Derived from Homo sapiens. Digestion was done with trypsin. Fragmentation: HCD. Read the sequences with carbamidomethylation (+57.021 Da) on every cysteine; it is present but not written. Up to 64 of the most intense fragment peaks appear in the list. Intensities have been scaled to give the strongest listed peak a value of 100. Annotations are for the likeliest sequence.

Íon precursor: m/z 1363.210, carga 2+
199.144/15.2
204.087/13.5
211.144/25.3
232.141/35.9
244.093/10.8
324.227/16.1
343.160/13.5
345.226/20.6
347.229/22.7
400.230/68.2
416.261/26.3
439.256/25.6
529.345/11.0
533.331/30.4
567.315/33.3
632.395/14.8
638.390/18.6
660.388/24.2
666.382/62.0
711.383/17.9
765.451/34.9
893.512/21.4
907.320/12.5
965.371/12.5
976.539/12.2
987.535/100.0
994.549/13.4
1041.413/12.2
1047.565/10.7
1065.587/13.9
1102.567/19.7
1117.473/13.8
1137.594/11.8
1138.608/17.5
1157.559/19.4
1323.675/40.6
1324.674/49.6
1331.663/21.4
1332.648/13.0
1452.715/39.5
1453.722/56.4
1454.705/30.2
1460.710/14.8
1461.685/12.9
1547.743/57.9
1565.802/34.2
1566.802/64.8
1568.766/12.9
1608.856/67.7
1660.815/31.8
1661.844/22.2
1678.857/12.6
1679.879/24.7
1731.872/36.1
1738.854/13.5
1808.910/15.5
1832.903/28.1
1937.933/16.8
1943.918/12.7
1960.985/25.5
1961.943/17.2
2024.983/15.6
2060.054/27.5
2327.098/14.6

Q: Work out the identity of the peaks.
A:
mz,ion
347.229,y3+ +TVK
533.331,y5+ +SV
632.395,y6+ +V
987.535,y9+ +PEE
1102.567,y10+ +D
1331.663,y12+ +TQ
1460.710,y13+ +E
1547.743,y14+ +S
1660.815,y15+ +L
1731.872,y16+ +A
1832.903,y17+ +T
1960.985,y18+ +Q
2060.054,y19+ +V
211.144,b2+ +PL
324.227,b3+ +I
439.256,b4+ +D
567.315,b5+ +Q
666.382,b6+ +V
765.451,b7+ +V
893.512,b8+ +Q
994.549,b9+ +T
1065.587,b10+ +A
1738.854,b16+
1943.918,y18-NH3+
976.539,b9-H2O+
1047.565,b10-H2O+
638.390,a6+
199.144,internal-VV
244.093,internal-DQ
343.160,internal-DQV

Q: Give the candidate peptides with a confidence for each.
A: PLIDQVVQTALSETQDPEEVSVTVK 99%

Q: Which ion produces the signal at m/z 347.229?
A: The annotation at m/z 347.229 is y3+, which stands for the last 3 residues (TVK), charge 1+.

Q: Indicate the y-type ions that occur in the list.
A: y3, y5, y6, y9, y10, y12, y13, y14, y15, y16, y17, y18 and y19.